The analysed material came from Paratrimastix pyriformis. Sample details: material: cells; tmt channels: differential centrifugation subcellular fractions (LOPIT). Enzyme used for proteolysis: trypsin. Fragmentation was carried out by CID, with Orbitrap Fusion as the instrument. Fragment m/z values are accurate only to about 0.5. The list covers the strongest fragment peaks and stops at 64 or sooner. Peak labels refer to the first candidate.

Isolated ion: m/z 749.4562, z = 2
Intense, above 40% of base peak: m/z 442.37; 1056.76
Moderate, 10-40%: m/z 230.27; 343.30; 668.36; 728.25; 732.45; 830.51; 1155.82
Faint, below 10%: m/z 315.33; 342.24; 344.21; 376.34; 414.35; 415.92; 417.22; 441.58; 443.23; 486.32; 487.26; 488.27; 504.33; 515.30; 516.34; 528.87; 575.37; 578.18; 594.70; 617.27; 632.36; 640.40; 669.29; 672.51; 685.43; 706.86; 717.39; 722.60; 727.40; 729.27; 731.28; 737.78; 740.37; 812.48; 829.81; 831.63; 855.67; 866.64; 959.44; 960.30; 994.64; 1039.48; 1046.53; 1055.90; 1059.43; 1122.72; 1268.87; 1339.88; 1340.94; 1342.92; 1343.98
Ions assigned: 376.34 y1, 504.33 y2, 575.37 y3, 632.36 y4, 830.51 y6, 415.92 y6²⁺, 1056.76 y8, 1155.82 y9, 343.30 b1, 442.37 b2, 668.36 b4, 994.64 b8, 1122.72 b9, 486.32 y2-H2O, 487.26 y2-NH3, 315.33 a1, 414.35 a2, 443.23 b2 M+1, 669.29 b4 M+1, 831.63 y6 M+1
Leading candidate: (tmt)-LVPEPTGAQK(tmt)
Reliability: almost certain, 99%
Also possible: none found
PTMs: a TMT 6/10/11-plex tag on the N-terminus and a TMT 6/10/11-plex tag on K10
Monoisotopic mass: 1496.8968 Da
Intensity explained: 67%
Bonds covered: 7 of 9
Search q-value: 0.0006
Source protein: Nucleolar protein of 40 kDa (PAPYR_7831, A0ABQ8UBZ8)
Position in protein: 206-215
Species: Paratrimastix pyriformis